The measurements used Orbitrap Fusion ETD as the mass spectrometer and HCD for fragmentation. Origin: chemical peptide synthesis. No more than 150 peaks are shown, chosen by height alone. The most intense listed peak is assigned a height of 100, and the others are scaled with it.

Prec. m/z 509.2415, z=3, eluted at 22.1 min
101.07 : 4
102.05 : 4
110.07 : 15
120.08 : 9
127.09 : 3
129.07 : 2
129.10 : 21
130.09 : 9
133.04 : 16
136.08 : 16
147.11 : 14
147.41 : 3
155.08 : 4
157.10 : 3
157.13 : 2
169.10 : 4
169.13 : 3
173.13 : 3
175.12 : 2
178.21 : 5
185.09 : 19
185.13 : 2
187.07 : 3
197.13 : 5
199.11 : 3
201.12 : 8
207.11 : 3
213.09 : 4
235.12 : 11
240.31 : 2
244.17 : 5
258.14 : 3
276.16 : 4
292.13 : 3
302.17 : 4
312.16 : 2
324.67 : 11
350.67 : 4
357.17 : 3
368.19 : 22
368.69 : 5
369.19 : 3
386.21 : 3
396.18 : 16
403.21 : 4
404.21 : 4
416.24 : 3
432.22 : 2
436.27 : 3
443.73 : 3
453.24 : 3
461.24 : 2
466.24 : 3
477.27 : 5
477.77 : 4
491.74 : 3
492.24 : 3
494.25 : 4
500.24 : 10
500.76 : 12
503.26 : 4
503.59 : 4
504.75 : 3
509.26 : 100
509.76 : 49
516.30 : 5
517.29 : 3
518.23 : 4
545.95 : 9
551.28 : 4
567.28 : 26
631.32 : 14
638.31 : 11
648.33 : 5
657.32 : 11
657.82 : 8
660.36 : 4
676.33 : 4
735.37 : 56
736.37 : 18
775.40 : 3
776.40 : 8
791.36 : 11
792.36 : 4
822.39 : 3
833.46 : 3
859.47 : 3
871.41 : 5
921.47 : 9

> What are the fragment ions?
147.11 y1, 276.16 y2, 404.21 y3, 567.28 y4, 638.31 y5, 735.37 y6, 368.19 y6²⁺, 504.75 y8²⁺, 657.32 y11²⁺, 213.09 b2, 518.23 b5, 631.32 b6, 791.36 b7, 396.18 b7²⁺, 129.10 y1-H2O, 130.09 y1-NH3, 258.14 y2-H2O, 386.21 y3-H2O, 292.13 b3-H2O, 185.09 a2, 157.13 internal-AL-CO, 169.10 internal-PA, 185.13 internal-AL, 235.12 internal-PH, 403.21 internal-PPHA, 516.30 internal-PPHAL, 676.33 internal-PPHALC[Carbamidomethyl], 101.07 imm Q, 102.05 imm E, 110.07 imm H, 133.04 imm C(cam), 136.08 imm Y, 368.69 y6²⁺ M+1, 369.19 y6²⁺ M+2, 657.82 y11²⁺ M+1, 736.37 y6 M+1, 792.36 b7 M+1

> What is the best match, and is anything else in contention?
DPPHALC[Carbamidomethyl]PAYQEK
Match confidence: 0.99